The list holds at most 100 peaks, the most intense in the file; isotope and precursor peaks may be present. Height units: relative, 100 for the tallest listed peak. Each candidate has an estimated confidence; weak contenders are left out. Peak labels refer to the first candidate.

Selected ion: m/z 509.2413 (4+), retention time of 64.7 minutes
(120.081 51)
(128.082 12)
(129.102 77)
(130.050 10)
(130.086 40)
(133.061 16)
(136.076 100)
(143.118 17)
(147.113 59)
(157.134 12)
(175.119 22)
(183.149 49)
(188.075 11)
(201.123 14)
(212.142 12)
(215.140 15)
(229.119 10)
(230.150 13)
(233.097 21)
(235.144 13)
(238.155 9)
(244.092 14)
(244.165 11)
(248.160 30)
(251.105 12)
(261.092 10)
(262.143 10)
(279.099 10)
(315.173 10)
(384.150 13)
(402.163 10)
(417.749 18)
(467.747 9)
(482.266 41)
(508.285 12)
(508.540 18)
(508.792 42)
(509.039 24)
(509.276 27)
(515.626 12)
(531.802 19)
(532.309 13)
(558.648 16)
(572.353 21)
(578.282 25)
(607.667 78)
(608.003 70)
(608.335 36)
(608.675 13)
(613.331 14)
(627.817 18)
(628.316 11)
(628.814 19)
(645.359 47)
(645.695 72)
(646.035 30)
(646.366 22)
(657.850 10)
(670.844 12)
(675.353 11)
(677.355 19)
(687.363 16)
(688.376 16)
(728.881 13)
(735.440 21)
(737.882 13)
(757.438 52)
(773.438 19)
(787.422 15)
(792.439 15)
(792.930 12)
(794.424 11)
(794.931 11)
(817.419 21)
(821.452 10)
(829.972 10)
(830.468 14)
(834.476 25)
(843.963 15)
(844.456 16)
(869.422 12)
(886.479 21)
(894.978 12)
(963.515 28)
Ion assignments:
- 147.11: y1 +K
- 262.14: y2 +D
- 834.48: y7
- 417.75: y7 2+
- 963.52: y8 +E
- 482.27: y8 2+
- 531.80: y9 2+ +V
- 613.33: y10 2+ +Y
- 670.84: y11 2+ +D
- 244.09: b2 +DQ
- 402.16: b4 +GT
- 129.10: y1-H2O
- 130.09: y1-NH3
- 384.15: b4-H2O
- 120.08: imm. F
- 136.08: imm. Y
Shortlist:
1. DQGTYEDYVEGLRVFDK	secure, 99%
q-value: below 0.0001
Order not shown by the fragments: D1-Q2, G3-T4, Y5-E6, G11-F15

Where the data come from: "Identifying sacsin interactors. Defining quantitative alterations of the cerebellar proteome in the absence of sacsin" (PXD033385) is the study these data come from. Organisms in this study: Homo sapiens and Mus musculus. The peptides result from digestion with trypsin. Method used for fragmentation: HCD.